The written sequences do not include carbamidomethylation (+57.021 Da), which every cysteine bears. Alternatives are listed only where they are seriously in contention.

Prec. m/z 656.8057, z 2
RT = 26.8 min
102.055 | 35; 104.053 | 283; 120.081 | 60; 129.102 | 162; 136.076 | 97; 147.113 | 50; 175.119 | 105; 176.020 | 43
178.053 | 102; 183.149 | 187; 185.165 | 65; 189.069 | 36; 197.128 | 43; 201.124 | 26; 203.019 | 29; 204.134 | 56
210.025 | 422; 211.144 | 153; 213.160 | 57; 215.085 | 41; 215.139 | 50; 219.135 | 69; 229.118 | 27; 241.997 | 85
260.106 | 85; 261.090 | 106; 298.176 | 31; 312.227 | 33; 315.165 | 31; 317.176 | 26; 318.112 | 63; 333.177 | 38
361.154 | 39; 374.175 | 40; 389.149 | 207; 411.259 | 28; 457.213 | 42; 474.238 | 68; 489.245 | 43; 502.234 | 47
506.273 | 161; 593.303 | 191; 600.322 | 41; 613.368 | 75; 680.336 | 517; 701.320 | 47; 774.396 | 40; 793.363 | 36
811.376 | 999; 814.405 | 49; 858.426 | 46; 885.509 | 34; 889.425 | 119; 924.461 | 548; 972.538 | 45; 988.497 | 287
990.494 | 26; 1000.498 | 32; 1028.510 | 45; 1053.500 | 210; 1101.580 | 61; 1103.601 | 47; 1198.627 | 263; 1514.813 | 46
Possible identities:
1. AGMEIMSSPSFR, 99%
Modifications: none
Mass error: +1.3 ppm
Matched intensity: 54%
Bonds covered: 7 of 11
Cleavage: one end was not made by the enzyme
Order not fixed by the main ion series: A1-M3, P9-F11
Ions assigned:
- 102.055: immonium E
- 104.053: immonium M
- 120.081: immonium F
- 175.119: y1
- 189.069: internal GM
- 260.106: b3
- 261.090: internal ME
- 318.112: internal GME
- 361.154: a4
- 374.175: internal MEI
- 389.149: b4
- 474.238: a5
- 489.245: y4-17
- 502.234: b5
- 506.273: y4
- 593.303: y5
- 680.336: y6
- 793.363: y7-18
- 811.376: y7
- 924.461: y8
- 1053.500: y9

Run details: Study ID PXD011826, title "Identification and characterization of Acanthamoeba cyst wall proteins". The sample is from Acanthamoeba castellanii str. Neff. Conditions of this sample: strain: Neff; material: purified mature cyst walls. The digesting enzyme was trypsin.